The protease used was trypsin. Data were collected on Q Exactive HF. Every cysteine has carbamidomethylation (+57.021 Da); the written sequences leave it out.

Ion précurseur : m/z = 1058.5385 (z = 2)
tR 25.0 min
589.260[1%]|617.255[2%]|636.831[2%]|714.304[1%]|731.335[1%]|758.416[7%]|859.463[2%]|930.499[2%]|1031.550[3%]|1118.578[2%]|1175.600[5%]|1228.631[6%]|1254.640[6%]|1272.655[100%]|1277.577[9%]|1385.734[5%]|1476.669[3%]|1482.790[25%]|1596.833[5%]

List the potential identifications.
AVAYDNPIPGSTATPTTGNLR, secure

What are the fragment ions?
b6-NH3 617.255 | y13++ 636.831 | b7-NH3 714.304 | b7 731.335 | y7 758.416 | y8 859.463 | y9 930.499 | y10 1031.550 | y11 1118.578 | y12 1175.600 | y13-H2O 1254.640 | y13 1272.655 | y14 1385.734 | y15 1482.790 | y16 1596.833

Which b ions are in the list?
b7.

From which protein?
Alpha-1,4 glucan phosphorylase (PPAR00522_LOCUS10682, A0A7S0V133, Polytomella parva), residues 262 to 282.